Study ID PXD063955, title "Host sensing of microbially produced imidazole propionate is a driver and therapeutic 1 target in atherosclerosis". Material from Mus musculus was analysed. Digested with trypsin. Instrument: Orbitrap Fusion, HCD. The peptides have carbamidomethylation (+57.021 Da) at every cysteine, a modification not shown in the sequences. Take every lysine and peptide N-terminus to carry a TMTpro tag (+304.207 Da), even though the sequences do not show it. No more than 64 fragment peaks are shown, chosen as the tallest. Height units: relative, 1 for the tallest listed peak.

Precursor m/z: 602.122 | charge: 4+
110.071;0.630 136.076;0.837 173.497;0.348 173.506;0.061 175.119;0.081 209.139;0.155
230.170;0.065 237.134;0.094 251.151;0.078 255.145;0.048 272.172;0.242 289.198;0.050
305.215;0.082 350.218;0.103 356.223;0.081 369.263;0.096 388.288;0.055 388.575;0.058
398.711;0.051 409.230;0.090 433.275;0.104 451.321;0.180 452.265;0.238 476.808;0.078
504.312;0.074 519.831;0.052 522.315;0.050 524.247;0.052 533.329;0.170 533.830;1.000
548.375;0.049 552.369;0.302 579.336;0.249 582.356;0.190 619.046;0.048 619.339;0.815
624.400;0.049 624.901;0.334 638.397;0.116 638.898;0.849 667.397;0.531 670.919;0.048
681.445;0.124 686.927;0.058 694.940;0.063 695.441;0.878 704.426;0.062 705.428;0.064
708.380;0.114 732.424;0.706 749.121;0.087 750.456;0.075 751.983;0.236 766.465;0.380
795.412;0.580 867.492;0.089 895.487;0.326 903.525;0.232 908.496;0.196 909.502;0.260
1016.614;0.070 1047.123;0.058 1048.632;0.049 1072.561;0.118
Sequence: KQSNPLLIHVDTK
Posterior probability: 99%
Runners-up: -
Monoisotopic mass: 2404.4624 Da
Intensity explained: 47%
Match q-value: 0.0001
Protein's organism: Mus musculus
Observed mass: 2404.459 Da
Order taken from the database: Q2-S3
Peak annotations: b4++ at 533.830, b7++ at 695.441, b6++ at 638.898, Imm-H at 110.071, y3+ at 667.397, y4+ at 766.465, y2+ at 552.369, y5++ at 452.265, b8++ at 751.983, y5+ at 903.525, b5++ at 582.356, y1+ at 451.321, int HV-CO at 209.139, int IHV at 350.218, b1++ at 369.263, int HV at 237.134, intact tag at 305.215, b3++ at 476.808, int IH at 251.151, y6+ at 1016.614, b7-NH3++ at 686.927
Likely co-fragmented peptide: QADLYISEGLHPR, charge 3, m/z 601.66; its peaks: y1+ at 175.119, y2+ at 272.172, y3+ at 409.230, b2+ at 504.312, y4+ at 522.315, y5+ at 579.336, b3+ at 619.339, y6+ at 708.380, b4+ at 732.424, y7+ at 795.412, b5+ at 895.487, y8+ at 908.496